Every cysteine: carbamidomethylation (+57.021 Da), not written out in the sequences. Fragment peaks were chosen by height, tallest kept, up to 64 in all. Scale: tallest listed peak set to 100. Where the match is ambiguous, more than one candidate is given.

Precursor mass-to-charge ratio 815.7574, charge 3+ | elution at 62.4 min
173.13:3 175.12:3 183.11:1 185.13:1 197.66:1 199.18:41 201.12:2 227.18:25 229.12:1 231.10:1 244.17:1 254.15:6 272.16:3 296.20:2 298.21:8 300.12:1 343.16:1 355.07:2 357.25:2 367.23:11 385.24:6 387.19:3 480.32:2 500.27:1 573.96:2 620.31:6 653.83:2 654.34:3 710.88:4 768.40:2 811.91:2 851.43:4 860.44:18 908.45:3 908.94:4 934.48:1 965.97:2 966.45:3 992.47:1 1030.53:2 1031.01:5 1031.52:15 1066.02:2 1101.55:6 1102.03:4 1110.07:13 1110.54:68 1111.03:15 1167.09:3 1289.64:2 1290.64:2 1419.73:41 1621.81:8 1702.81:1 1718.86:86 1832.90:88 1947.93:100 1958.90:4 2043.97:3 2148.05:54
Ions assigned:
- int(SI-CO), 173.13
- y1, 175.12
- int(SI-H2O), 183.11
- int(IA), 185.13
- a2, 199.18
- int(SI), 201.12
- b2, 227.18
- int(ID), 229.12
- int(IAS-H2O), 254.15
- int(IAS), 272.16
- b3, 298.21
- int(PSD), 300.12
- int(IDN), 343.16
- a4, 357.25
- b4-H2O, 367.23
- b4, 385.24
- int(ASID), 387.19
- b5-H2O, 480.32
- y5, 620.31
- y11^2, 653.83
- y15-NH3^2, 851.43
- y8, 934.48
- y9-NH3, 1030.53
- y18^2, 1031.01
- y19-NH3^2, 1066.02
- y11-NH3, 1289.64
- y11-NH3 M+1, 1290.64
- y14, 1621.81
- y15, 1718.86
- y16, 1832.90
- y17, 1947.93
- y18-NH3, 2043.97
- y19, 2148.05
What it could be: {"IIASIDNPSDICVISARPYGQR": "99%"}
Molecular formula: C105H173N31O34S
Calculated monoisotopic mass: 2444.2482 Da
Intensity explained: 68%
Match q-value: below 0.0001
Protein: Small ribosomal subunit protein uS2 (RPS0, A0A8S8ZKC6)
Species: Sordaria macrospora
Observed mass: 2444.250 Da
Residues whose order the peaks leave open: S9-I11, C12-I14, S15-R17, P18-Q21

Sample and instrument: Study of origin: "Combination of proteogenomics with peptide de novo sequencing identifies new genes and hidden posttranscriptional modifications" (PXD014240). The sample material stems from Sordaria macrospora. Recorded for this sample: strain: R19027 (wild type); genotype: wild type; genome: PRJNA391581; material: mycelium; time: 7 days; medium: BMM liquid medium; method: trypsin digestion, pH 8. Enzyme: trypsin.